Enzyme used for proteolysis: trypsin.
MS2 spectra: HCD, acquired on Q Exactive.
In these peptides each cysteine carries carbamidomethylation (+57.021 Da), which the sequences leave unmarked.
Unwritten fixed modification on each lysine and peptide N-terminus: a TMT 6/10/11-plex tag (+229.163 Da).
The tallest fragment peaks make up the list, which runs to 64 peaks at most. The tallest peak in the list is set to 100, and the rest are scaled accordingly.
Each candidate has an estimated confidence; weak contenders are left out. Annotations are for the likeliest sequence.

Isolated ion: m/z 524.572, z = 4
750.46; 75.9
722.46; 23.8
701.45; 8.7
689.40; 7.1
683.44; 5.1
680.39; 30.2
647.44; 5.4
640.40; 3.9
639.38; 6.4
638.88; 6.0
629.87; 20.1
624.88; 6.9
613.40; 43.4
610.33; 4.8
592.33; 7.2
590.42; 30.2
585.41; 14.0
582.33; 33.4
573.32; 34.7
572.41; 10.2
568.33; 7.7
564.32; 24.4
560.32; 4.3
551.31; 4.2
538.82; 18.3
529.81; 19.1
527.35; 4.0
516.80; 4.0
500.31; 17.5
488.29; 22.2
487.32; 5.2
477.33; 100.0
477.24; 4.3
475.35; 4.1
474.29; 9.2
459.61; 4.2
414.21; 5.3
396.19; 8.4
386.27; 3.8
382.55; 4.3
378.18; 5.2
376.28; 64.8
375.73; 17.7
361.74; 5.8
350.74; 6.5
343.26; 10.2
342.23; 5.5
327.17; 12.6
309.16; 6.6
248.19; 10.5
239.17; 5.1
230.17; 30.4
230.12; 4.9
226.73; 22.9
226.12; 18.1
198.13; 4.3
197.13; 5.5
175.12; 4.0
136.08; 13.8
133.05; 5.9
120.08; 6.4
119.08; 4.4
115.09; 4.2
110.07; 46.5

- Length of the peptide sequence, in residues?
  The peptide is 15 residues long.

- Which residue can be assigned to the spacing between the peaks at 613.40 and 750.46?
  The distance between the peaks is 137.06, which fits the residue mass of histidine (H), 137.06.

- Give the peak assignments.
  - y1 +K, 376.28
- y2 +T, 477.33
- y2(2+), 239.17
- y3 +L, 590.42
- y9(2+), 624.88
- b2 +GV, 386.27
- b3 +N, 500.31
- b4 +L, 613.40
- b5 +H, 750.46
- b5(2+), 375.73
- b7(2+) +PQ, 488.29
- b8(2+) +T, 538.82
- b9(2+) +S, 582.33
- b10(2+) +L, 638.88
- b11(2+) +T, 689.40
- y3-H2O, 572.41
- y4-NH3, 701.45
- y4-H2O(2+), 350.74
- b8-H2O(2+), 529.81
- b9-H2O(2+), 573.32
- b10-H2O(2+), 629.87
- b11-H2O(2+), 680.39
- a4, 585.41
- a5, 722.46
- internal PQ-CO, 198.13
- internal PQ, 226.12
- internal QT, 230.12
- internal PQT-H2O, 309.16
- internal PQT, 327.17
- internal PQTS, 414.21
- imm. H, 110.07
- whole tag, 230.17
- b10(2+) isotope, 639.38

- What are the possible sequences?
  GVNLHPQTSLTQLTK (very high, 99%)

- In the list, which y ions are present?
  y1, y2, y3 and y9.

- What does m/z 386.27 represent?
  The annotation at m/z 386.27 is b2, which stands for the first 2 residues (GV), charge 1+.

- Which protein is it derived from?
  Glutathione reductase, cytosolic (At3g24170, P48641), residues 258 to 272; number of other genes with the same peptide: 1.